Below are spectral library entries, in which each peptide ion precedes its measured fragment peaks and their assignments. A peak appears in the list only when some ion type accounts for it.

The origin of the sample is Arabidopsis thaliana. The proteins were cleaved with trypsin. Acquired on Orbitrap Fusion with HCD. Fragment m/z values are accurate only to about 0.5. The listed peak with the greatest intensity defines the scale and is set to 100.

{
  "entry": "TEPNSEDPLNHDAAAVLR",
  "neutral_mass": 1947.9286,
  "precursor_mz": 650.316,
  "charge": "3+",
  "moz": [203.1,231.1,426.9,484.0,529.4,573.8,579.7,588.8,600.5,711.0,715.4,716.4,754.5,811.9,852.5,860.3,966.6,1176.6,1177.6],
  "RelativeIntensity": [41,22,9,13,9,82,6,53,13,8,18,8,52,30,17,100,10,15,12],
  "ion": ["a2","b2","y8²⁺","y9²⁺","y5","y16³⁺","y11-H2O²⁺","y11²⁺","y6","y13²⁺ or b13²⁺","y7","y7 M+1","y14²⁺","y15²⁺","y8","y16²⁺","y9","y11","y11 M+1"]
}
Confidence: confident, 99%

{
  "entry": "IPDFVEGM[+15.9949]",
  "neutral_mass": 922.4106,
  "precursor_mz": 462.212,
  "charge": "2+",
  "moz": [211.2,223.1,326.2,352.1,473.3,740.3],
  "RelativeIntensity": [18,100,26,16,29,20],
  "ion": ["b2","y2","b3","y3","b4","b7-H2O"]
}
Confidence: confident, 99%

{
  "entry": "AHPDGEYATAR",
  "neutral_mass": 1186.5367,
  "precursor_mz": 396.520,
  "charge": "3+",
  "moz": [209.1,229.2,246.2,288.2,304.2,347.2,418.3,419.3,421.1,450.3,478.3,581.4,582.5,607.3,608.2,770.3],
  "RelativeIntensity": [84,22,32,8,24,100,100,26,9,7,25,39,11,45,20,12],
  "ion": ["b2","y2-NH3","y2","b3-H2O","b6²⁺","y3","y4","y4 M+1","b8²⁺ or b4","a5","b5","y5","y5 M+1","b6","b6 M+1","b7"]
}
Confidence: confident, 99%